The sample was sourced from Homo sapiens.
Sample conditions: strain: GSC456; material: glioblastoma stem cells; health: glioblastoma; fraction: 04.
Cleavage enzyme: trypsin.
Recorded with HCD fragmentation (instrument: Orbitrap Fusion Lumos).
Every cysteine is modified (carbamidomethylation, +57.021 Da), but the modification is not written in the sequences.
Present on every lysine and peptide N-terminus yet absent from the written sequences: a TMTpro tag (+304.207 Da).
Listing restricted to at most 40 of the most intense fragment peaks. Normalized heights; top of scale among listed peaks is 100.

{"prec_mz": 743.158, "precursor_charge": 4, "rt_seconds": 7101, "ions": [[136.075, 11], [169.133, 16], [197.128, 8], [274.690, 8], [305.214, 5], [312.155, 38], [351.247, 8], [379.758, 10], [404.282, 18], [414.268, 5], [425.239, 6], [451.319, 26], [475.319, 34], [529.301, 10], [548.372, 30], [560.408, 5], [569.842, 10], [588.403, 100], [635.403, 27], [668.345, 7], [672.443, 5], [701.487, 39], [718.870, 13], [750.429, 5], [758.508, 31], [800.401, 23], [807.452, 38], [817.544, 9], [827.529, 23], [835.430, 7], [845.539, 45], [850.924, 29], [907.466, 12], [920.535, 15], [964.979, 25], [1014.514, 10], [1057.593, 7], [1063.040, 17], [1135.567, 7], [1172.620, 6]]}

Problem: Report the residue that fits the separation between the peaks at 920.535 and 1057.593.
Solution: The separation is 137.058, consistent with histidine (H) at residue mass 137.059.

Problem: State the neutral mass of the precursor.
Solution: It comes to 2968.603 Da, via (m/z − 1.00728) × 4.

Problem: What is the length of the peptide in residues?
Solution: Residues: 22.

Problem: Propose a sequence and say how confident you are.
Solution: VALIGSPVDLTYTYDHLGDSPK
Confidence: 0.99
Also possible: none found

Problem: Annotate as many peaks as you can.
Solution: {"b3": 588.403, "b6": 845.539, "b4": 701.487, "y5": 807.452, "int(PVD)": 312.155, "b2": 475.319, "b5": 758.508, "y2": 548.372, "y12 2+": 850.924, "y3": 635.403, "y1": 451.319, "y14 2+": 964.979, "y11 2+": 800.401, "b6-H2O": 827.529, "b1": 404.282, "y16 2+": 1063.040, "int(PV-CO)": 169.133, "y6": 920.535, "y10 2+": 718.870, "y13 2+": 907.466, "Imm-Y": 136.075, "y15 2+": 1014.514, "y7 2+": 529.301, "a6": 817.544, "int(PV)": 197.128, "y2 2+": 274.690, "y7": 1057.593, "y9 2+": 668.345, "int(PVDL)": 425.239, "y8": 1172.620, "a3": 560.408, "intact tag": 305.214, "y4": 750.429}

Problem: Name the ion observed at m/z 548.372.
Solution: The m/z 548.372 peak is y2, meaning the last 2 residues (PK), charge 1+.

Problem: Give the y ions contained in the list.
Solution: y1, y2, y3, y4, y5, y6, y7, y8, y9, y10, y11, y12, y13, y14, y15 and y16.

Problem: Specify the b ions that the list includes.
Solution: b1, b2, b3, b4, b5 and b6.

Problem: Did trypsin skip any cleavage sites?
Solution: No missed sites.